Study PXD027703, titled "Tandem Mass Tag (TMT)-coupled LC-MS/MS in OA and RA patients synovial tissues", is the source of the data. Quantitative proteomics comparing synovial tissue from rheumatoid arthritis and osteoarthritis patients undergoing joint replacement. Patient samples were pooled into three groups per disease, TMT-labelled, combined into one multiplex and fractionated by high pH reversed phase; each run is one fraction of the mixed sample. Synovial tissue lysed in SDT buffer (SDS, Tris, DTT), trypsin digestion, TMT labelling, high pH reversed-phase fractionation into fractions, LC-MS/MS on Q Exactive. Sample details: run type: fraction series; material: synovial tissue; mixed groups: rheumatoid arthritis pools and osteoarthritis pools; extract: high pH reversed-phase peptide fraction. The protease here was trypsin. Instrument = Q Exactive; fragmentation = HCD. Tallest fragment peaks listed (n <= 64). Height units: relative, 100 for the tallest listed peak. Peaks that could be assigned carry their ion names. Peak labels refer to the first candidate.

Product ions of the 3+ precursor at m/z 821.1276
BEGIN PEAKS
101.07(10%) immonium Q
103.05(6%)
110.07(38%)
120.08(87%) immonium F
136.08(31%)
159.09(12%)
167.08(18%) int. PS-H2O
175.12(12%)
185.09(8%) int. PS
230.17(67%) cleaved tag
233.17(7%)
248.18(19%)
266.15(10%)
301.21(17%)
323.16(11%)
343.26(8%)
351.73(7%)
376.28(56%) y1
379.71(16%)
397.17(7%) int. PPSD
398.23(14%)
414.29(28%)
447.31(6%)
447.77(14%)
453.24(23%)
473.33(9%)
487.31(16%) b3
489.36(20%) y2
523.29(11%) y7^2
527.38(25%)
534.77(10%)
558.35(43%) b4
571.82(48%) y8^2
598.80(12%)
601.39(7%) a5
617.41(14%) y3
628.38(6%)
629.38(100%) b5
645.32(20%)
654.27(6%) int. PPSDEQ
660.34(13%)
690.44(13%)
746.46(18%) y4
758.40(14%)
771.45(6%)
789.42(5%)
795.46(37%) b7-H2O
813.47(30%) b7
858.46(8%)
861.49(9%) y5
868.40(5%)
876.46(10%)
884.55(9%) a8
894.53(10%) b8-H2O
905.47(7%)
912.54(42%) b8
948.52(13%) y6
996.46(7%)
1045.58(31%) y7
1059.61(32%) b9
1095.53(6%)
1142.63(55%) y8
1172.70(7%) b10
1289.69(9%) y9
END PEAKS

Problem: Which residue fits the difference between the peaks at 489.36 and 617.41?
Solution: For a gap of 128.05, the match is glutamine (Q), with residue mass 128.06.

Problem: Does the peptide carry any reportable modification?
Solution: Yes, modified as follows: a TMT 6/10/11-plex tag on the N-terminus and a TMT 6/10/11-plex tag on K19.

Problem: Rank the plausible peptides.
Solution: [+229.1629]-GTVAAPSVFIFPPSDEQLK[+229.1629] [confident, 99%]

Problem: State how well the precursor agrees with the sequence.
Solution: Against the calculated m/z of 821.1296, the error is -2.5 ppm.

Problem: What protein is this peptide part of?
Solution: Immunoglobulin kappa light chain (P0DOX7), residues 108 to 126.

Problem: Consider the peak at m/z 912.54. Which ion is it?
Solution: m/z 912.54 is identified as b8, representing the first 8 residues (GTVAAPSV), charge 1+.

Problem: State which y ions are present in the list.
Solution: y1, y2, y3, y4, y5, y6, y7, y8 and y9.